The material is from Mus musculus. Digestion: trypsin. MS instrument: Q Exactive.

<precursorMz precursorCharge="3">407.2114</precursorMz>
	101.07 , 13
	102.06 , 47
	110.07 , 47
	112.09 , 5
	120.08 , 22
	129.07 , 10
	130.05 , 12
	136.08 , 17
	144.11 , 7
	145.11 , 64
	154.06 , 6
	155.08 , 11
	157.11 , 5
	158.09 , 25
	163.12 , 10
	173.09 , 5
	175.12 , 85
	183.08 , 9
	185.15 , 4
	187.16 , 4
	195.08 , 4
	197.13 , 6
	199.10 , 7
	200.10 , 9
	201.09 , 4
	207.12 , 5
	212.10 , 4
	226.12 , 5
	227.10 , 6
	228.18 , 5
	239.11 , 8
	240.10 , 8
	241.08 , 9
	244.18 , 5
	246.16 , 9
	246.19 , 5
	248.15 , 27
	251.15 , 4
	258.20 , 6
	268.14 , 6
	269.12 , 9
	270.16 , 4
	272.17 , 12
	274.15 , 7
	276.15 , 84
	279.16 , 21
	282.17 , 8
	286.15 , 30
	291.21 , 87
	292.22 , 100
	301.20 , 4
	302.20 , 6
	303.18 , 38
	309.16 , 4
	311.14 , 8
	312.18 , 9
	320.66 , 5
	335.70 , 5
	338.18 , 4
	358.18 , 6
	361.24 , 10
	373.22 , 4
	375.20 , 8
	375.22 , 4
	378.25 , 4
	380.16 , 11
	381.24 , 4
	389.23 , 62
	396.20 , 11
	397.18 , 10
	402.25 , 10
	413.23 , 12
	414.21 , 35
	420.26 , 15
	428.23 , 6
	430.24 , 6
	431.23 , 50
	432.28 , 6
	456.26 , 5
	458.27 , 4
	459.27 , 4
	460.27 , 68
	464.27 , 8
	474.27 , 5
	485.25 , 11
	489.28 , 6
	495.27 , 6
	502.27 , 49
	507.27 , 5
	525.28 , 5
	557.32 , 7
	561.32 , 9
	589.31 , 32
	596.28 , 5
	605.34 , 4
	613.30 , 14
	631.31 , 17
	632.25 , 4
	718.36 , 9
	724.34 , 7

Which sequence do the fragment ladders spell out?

Given a precursor m/z of 407.2114 and a charge of 3+, the neutral mass equals 1218.612 Da.

y series, C-terminal residue first, counted from water plus a proton (19.018):
y1 175.12: +156.10 = R
y2 303.18: +128.06 = Q
y3 431.23: +128.05 = Q
y4 502.27: +71.04 = A
y5 631.31: +129.04 = E
How far from the last y ion to MH+? 588.31 = a gap of unknown composition

b fragments, read from the N-terminus, starting with one proton (1.007):
b1 276.15: +275.14 = M with the terminal +144.10
b2 389.23: +113.08 = L/I
b3 460.27: +71.04 = A
b4 589.31: +129.04 = E
b5 718.36: +129.05 = E

The peptide [iTRAQ4plex]-MIAEEAQQR is the match, with a theoretical mass of 1218.615 Da. The masses do not tell L from I, so that choice is not read from the ladders.

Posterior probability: 99%
Assignments: y1 +R 175.12, y2 +Q 303.18, y3 +Q 431.23, y4 +A 502.27, y5 +E 631.31, b1 +[iTRAQ4plex]-M 276.15, b2 +I 389.23, b3 +A 460.27, b4 +E 589.31, b5 +E 718.36, y1-H2O 157.11, y1-NH3 158.09, y2-NH3 286.15, y3-H2O 413.23, y3-NH3 414.21, y4-NH3 485.25, y5-H2O 613.30, a1 248.15, a2 361.24, a3 432.28, a4 561.32, AE-CO internal 173.09, AE-H2O internal 183.08, AQ internal 200.10, AE internal 201.09, imm. Q 101.07, imm. E 102.06, imm. R-NH3 112.09, whole tag 145.11